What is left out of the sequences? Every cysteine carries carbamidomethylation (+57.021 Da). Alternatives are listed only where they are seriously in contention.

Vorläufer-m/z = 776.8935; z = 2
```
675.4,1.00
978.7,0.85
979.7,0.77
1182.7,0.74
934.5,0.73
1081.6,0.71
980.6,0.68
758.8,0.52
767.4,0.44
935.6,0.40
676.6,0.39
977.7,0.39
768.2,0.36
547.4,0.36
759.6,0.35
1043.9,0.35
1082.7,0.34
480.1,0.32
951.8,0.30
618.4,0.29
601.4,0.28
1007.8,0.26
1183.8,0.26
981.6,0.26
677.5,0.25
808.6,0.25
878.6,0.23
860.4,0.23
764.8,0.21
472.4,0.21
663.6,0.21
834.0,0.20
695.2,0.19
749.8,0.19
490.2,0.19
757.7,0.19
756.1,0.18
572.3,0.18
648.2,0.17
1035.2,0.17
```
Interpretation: SGILTFCVGASQANK - high, 99%
PTMs: only the fixed ones
Monoisotopic mass: 1551.7715 Da
Precursor error: +0.6 ppm
Explained intensity: 40%
Backbone bonds with an ion: 6 of 14
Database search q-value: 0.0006
Observed mass: 1551.772 Da
Stretches of unproven order: S1-L4, C7-V8, S11-K15
Peak identities: 472.4 [b5], 547.4 [y5], 601.4 [b6-H2O], 618.4 [y6], 675.4 [y7], 676.6 [y7 13C], 860.4 [b8-H2O], 878.6 [b8], 934.5 [y9], 1081.6 [y10], 1082.7 [y10 13C], 1182.7 [y11], 1183.8 [y11 13C]

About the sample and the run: The sample was taken from Sus scrofa domesticus. The peptides result from digestion with trypsin. The spectra were recorded on LTQ Orbitrap Elite. Fragments were measured at unit resolution, so match them within 0.5 m/z.